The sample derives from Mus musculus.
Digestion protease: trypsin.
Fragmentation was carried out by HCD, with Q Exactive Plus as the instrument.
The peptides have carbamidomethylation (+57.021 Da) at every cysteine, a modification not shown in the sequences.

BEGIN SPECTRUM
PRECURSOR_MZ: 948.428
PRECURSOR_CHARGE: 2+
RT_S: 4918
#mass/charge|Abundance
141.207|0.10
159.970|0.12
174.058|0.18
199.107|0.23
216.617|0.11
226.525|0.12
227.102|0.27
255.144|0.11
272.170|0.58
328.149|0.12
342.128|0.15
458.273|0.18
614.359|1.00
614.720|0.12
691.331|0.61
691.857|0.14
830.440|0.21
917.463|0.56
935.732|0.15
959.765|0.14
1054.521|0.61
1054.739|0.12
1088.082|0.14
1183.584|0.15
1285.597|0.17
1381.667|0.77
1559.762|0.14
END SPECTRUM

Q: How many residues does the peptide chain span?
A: Number of residues: 17.

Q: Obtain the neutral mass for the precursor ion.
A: A neutral mass of 1894.841 Da follows from (m/z − 1.00728) × 2.

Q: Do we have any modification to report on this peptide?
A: Yes, the peptide bears acetylation on the N-terminus.

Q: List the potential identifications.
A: (+42.01)-MDPEPTEHSTDGVSVPR (high, 99%)

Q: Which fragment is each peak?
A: 272.170 -> y_2, 458.273 -> y_4, 614.359 -> y_6, 830.440 -> y_8, 917.463 -> y_9, 1054.521 -> y_10, 1183.584 -> y_11, 1381.667 -> y_13, 691.331 -> y_13^2+, 174.058 -> b_1, 255.144 -> y_2-NH3, 199.107 -> int(PT), 227.102 -> int(PE), 328.149 -> int(EPT), 342.128 -> int(DPE)

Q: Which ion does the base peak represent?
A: You are looking at y_6 at m/z 614.359, which corresponds to the last 6 residues (GVSVPR), charge 1+.

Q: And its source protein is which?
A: Isoform 2 of Amino acid transporter heavy chain SLC3A2 (Slc3a2, P10852-2), residues 1 to 17.

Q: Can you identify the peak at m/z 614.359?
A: The ion y_6 accounts for m/z 614.359: the last 6 residues (GVSVPR), charge 1+.

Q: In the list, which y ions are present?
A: y2, y4, y6, y8, y9, y10, y11 and y13.